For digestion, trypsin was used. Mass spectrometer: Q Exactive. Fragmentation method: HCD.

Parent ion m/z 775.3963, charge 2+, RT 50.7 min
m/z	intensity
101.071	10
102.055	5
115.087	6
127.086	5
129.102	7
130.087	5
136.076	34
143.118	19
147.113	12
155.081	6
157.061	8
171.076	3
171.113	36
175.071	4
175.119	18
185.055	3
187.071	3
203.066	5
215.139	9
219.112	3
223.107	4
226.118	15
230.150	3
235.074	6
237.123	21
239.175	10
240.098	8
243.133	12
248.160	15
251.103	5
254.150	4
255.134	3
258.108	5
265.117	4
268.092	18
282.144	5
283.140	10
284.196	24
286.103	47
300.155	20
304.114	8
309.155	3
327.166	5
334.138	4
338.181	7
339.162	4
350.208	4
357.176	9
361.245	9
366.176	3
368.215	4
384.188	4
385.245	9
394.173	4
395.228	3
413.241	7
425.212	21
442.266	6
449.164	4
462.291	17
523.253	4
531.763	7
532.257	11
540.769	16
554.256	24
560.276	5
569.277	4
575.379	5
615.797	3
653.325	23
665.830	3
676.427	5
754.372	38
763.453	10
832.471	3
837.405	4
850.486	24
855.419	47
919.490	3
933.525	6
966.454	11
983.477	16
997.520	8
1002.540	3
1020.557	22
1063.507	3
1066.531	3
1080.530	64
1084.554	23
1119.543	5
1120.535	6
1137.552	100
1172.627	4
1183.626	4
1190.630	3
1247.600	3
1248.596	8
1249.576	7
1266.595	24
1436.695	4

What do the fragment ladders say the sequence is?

The 2+ precursor at m/z 775.3963 corresponds to a neutral mass of 1548.778 Da.

y ions read from the C-terminal end; the starting point is water plus a proton (19.018):
y1 175.119: +156.101 = R
y2 338.181: +163.062 = Y
y3 425.212: +87.031 = S
y4 554.256: +129.044 = E
y5 653.325: +99.069 = V
y6 754.372: +101.047 = T
y7 855.419: +101.047 = T
y8 983.477: +128.058 = Q
y9 1080.530: +97.053 = P
y10 1137.552: +57.022 = G
y11 1266.595: +129.043 = E
y13 1436.695: +170.100 = tentatively A + V, or G + L/I, order unknown
Mass difference, last y ion to MH+: 113.09 = L/I

b ladder (N-terminus first), start = proton (1.007):
b2 171.113: +170.106 = tentatively A + V, or G + L/I, order unknown
b3 284.196: +113.083 = L/I
b4 413.241: +129.045 = E

The complement of y 1436.695 lies 57.02 from b 171.113: G

It matches LGLEGPQTTVESYR, which is 1548.778 Da by calculation. Telling L from I takes more than these masses.

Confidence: firm, 99%
Peaks accounted for: 1137.552: y10; 1080.530: y9; 855.419: y7; 754.372: y6; 171.113: b2; 136.076: Imm-Y; 1266.595: y11; 554.256: y4; 284.196: b3; 653.325: y5; 425.212: y3; 300.155: int. GLE; 143.118: a2; 175.119: y1; 983.477: y8; 540.769: y9++; 226.118: int. PQ; 243.133: int. LE; 532.257: y9-NH3++; 966.454: y8-NH3; 101.071: Imm-Q; 283.140: int. GPQ; 215.139: int. LE-CO; 357.176: int. GLEG; 385.245: a4; 338.181: y2; 413.241: b4; 531.763: y9-H2O++; 1249.576: y11-NH3; 1120.535: y10-NH3; 155.081: int. GP; 1119.543: y10-H2O; 327.166: int. PQT; 251.103: int. SY; 282.144: int. GLE-H2O; 560.276: y10-H2O++; 102.055: Imm-E; 127.086: int. GP-CO; 384.188: int. GPQT; 223.107: int. SY-CO; 1436.695: y13; 837.405: y7-H2O; 569.277: y10++; 309.155: int. PQT-H2O; 187.071: int. EG; 395.228: b4-H2O; 1063.507: y9-NH3